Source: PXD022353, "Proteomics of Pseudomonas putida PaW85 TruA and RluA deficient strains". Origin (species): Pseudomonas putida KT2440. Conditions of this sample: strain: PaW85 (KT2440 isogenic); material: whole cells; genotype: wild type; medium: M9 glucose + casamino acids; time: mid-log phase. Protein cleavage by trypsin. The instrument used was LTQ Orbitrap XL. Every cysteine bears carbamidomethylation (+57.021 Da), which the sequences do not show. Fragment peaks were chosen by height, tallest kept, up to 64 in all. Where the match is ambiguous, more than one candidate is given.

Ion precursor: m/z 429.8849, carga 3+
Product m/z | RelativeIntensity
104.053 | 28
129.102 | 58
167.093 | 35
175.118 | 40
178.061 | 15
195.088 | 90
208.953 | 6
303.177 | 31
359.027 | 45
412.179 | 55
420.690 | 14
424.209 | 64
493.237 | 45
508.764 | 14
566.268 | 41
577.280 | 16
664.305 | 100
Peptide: RDGIEREEQR, 90%
Elemental formula: C50H86N20O20
Calculated mass: 1286.6327 Da
Precursor error: +0.1 ppm
Explained intensity: 34%
Bond coverage: 4 of 9
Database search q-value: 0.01
Neutral mass: 1286.633 Da
Stretches of unproven order: G3-E8
Labelled peaks: 175.118 (y1) | 303.177 (y2) | 508.764 (y8++) | 566.268 (y9++) | 493.237 (b8++) | 424.209 (precursor-NH3+++)